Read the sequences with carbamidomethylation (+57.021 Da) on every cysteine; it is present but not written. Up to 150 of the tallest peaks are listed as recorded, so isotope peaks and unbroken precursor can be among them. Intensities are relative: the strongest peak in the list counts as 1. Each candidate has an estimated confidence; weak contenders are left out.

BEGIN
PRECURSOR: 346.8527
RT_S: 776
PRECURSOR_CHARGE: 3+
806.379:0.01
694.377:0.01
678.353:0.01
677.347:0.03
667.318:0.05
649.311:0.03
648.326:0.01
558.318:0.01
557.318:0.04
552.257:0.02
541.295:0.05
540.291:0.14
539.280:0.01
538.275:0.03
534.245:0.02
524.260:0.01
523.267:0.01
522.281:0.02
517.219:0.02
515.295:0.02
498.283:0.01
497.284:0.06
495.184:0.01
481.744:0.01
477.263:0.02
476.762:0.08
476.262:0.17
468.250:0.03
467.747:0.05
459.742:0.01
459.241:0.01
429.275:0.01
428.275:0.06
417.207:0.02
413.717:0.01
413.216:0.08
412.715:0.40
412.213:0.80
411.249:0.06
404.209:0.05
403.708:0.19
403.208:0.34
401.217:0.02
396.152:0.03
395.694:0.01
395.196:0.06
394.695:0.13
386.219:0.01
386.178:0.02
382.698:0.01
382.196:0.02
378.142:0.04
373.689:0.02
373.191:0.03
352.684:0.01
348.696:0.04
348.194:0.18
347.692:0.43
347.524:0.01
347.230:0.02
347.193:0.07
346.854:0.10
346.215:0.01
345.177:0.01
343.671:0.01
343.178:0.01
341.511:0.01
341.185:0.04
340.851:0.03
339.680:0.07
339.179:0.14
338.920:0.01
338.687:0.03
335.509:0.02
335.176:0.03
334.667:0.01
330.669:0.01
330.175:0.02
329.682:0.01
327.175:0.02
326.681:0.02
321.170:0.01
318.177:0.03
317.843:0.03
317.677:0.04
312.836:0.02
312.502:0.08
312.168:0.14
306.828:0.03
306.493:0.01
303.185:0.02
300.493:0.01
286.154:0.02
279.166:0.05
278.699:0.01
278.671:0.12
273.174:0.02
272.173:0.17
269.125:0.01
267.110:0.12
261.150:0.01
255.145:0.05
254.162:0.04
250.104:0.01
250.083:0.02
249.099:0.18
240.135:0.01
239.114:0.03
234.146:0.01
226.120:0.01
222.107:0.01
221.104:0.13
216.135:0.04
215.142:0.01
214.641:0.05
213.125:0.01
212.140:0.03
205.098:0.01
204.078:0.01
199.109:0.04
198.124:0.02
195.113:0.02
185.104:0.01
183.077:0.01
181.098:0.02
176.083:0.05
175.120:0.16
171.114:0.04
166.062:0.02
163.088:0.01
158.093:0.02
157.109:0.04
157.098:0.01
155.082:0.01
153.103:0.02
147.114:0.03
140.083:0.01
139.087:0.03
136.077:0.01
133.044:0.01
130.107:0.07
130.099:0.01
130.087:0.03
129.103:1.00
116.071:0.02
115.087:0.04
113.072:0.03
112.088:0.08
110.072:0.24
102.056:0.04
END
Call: SKEHERPR
Confidence: 90%
Modifications: none; Calculated mass: 1037.5366 Da; Matched intensity: 54%; Bonds covered: 7 of 7; Taxon: Homo sapiens; Observed mass: 1037.536 Da; Order not shown by the fragments: none
Annotation: 175.120 y1 | 272.173 y2 | 428.275 y3 | 214.641 y3++ | 557.318 y4 | 279.166 y4++ | 694.377 y5 | 412.213 y6++ | 476.262 y7++ | 317.843 y7+++ | 216.135 b2 | 345.177 b3 | 157.109 y1-H2O | 158.093 y1-NH3 | 254.162 y2-H2O | 255.145 y2-NH3 | 411.249 y3-NH3 | 540.291 y4-NH3 | 677.347 y5-NH3 | 338.687 y5-H2O++ | 339.179 y5-NH3++ | 403.208 y6-H2O++ | 467.747 y7-NH3++ | 198.124 b2-H2O | 199.109 b2-NH3 | 340.851 prec-H2O+++ | 346.854 prec+++ | 239.114 EH-CO internal | 249.099 EH-H2O internal | 267.110 EH internal | 286.154 ER internal | 378.142 EHE-H2O internal | 396.152 EHE internal | 552.257 EHER internal | 102.056 immonium E | 110.072 immonium H | 112.088 immonium R-NH3 | 215.142 y3++ isotope | 250.104 EH-H2O internal isotope | 273.174 y2 isotope | 318.177 y7+++ isotope | 339.680 y5-NH3++ isotope | 341.185 prec-H2O+++ isotope | 403.708 y6-H2O++ isotope | 404.209 y6-H2O++ 2nd isotope | 412.715 y6++ isotope | 413.216 y6++ 2nd isotope | 413.717 y6++ 3rd isotope | 429.275 y3 isotope | 468.250 y7-NH3++ isotope | 476.762 y7++ isotope | 477.263 y7++ 2nd isotope | 541.295 y4-NH3 isotope | 558.318 y4 isotope | 678.353 y5-NH3 isotope

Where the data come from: In terms of species, the sample is from Homo sapiens. Experimental condition: material: cell line; strain: IOSE397. Digestion of the proteins employed trypsin. For these spectra the fragmentation method was HCD.